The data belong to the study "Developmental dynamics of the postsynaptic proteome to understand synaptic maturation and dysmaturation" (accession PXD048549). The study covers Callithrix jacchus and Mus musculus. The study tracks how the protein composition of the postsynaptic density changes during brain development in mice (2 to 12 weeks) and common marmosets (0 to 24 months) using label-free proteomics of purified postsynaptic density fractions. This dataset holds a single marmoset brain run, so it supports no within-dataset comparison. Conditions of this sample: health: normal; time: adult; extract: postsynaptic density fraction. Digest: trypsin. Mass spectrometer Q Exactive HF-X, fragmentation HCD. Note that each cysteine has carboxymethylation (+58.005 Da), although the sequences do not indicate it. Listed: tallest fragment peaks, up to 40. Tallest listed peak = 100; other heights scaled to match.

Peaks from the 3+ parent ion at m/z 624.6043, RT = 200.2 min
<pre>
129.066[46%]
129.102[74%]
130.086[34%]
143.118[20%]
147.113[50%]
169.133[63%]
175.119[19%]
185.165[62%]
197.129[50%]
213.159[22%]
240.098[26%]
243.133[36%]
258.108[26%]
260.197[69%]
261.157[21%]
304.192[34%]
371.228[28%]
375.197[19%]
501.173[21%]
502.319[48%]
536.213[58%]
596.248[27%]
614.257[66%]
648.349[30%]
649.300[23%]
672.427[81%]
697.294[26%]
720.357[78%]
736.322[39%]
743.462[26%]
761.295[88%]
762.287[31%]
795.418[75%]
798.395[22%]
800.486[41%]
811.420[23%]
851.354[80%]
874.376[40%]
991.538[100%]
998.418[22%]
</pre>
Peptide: M(ox)HESLM(ox)LFDSICNNK
Assignment confidence: 99%
Lower-ranked matches: -
Modifications: oxidation on M1 and oxidation on M6
Share of listed intensity explained: 39%
Cleavages seen: 11 of 14
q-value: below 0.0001
Observed mass: 1870.791 Da
Order not fixed by the main ion series: M1-S4
Explained peaks: 761.295: b6, 851.354: y7, 129.102: y1-H2O, 614.257: b5, 536.213: y4, 147.113: y1, 874.376: b7, 736.322: y6, 130.086: y1-NH3, 596.248: b5-H2O, 697.294: b6-CH4SO, 649.300: y5, 998.418: y8, 501.173: b4, 261.157: y2, 375.197: y3
Probable co-eluting peptide: IVSRPEELREDDVGTGAGLLEIK, 4+, precursor 624.84. Ions: 213.159: b2, 260.197: y2, 502.319: y4, 672.427: y6, 743.462: y7, 800.486: y8